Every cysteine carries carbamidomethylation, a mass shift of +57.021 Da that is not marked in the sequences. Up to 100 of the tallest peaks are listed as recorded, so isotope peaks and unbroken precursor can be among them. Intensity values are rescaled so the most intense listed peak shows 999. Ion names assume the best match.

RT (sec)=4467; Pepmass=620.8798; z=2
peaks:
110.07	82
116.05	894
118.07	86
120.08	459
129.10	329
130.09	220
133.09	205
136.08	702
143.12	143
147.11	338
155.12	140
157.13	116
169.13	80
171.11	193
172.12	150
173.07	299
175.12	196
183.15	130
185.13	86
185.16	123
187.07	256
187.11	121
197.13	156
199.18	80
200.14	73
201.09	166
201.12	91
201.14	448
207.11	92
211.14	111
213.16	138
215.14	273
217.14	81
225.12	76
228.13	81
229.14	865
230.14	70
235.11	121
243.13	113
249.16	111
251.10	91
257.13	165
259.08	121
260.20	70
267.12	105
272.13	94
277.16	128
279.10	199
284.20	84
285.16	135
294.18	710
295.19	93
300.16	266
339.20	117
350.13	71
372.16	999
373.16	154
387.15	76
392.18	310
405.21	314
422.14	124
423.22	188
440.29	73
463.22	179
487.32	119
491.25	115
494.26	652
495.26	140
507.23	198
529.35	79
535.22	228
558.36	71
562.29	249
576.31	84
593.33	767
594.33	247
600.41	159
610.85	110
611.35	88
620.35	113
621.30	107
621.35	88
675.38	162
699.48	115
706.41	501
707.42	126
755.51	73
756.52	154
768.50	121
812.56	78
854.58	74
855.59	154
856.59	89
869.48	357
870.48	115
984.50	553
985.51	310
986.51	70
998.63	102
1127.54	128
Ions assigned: y1 +K = 147.11; y2 +L = 260.20; y4 +NL = 487.32; y5 +I = 600.41; y6 +V = 699.48; y7 +I = 812.56; y9 +GE = 998.63; b2 +EL = 243.13; b3 +G = 300.16; y1-H2O = 129.10; y1-NH3 = 130.09; b2-H2O = 225.12; a2 = 215.14
Sequences that fit:
  ELGEIVINLLK (confidence 90%)
Calculated mass: 1239.7438 Da | Precursor error: +1.0 ppm | Explained intensity: 11% | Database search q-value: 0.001 | Measured neutral mass: 1239.745 Da | Stretches of unproven order: E1-L2, N8-L9

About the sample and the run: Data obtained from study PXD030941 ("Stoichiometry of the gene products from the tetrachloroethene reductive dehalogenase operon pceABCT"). organism=Dehalobacter restrictus. The enzyme used for digestion was trypsin. Acquisition: HCD on Orbitrap Exploris 480.